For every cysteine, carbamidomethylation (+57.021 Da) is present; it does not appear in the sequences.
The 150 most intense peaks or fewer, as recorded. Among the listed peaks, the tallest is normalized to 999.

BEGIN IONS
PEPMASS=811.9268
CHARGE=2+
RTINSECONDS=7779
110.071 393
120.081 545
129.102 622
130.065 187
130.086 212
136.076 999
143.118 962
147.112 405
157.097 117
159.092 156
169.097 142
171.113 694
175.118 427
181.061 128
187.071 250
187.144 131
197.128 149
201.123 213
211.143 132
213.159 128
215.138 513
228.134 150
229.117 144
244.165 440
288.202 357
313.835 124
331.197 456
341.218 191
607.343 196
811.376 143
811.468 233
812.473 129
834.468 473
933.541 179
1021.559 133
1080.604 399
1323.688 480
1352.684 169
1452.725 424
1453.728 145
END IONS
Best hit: AVEGGEFVNLYLSPK
Reliability: 0.99
Modifications: none
Neutral mass: 1621.839 Da
Peak assignments:
ion	m/z
y1+	147.11
y2+	244.17
y3+	331.20
y5+	607.34
y7+	834.47
y8+	933.54
y9+	1080.60
y12+	1323.69
y13+	1452.73
b2+	171.11
y1-H2O+	129.10
y1-NH3+	130.09
a2+	143.12
internal EG	187.07
internal LS	201.12
internal NL	228.13
internal VE	229.12
immonium F	120.08
immonium Y	136.08
y13+ isotope	1453.73

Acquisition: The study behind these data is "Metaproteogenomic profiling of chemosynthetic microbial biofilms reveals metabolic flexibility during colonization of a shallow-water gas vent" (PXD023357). Proteins were proteolysed with trypsin.